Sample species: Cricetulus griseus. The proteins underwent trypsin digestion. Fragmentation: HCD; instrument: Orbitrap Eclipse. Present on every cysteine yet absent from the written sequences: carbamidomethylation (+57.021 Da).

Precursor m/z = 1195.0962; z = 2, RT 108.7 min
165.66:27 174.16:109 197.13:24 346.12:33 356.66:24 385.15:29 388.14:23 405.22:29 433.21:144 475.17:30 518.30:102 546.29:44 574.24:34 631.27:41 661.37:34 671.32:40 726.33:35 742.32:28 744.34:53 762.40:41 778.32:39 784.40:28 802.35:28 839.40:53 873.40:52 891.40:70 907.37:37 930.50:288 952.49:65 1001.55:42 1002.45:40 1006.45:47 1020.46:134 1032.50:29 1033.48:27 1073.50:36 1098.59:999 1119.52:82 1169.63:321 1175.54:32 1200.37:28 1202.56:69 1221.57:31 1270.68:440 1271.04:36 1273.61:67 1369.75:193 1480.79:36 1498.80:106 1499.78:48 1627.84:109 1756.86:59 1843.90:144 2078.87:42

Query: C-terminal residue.
It is lysine (K).

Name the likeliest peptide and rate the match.
LGFDISEEEVTAPAPATCQILK [very high, 99%]

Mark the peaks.
int SEE (346.12), b(4) (433.21), int SEEE (475.17), a(5) (518.30), b(5) (546.29), y(5) (661.37), int PATCQI (671.32), b(7)-H2O (744.34), b(8)-H2O (873.40), b(8) (891.40), y(8) (930.50), y(9) (1001.55), b(9)-H2O (1002.45), b(9) (1020.46), y(10) (1098.59), b(10) (1119.52), y(11) (1169.63), b(11)-H2O (1202.56), y(12) (1270.68), b(12)-H2O (1273.61), y(13) (1369.75), y(14)-H2O (1480.79), y(14) (1498.80), y(15) (1627.84), y(16) (1756.86), y(17) (1843.90)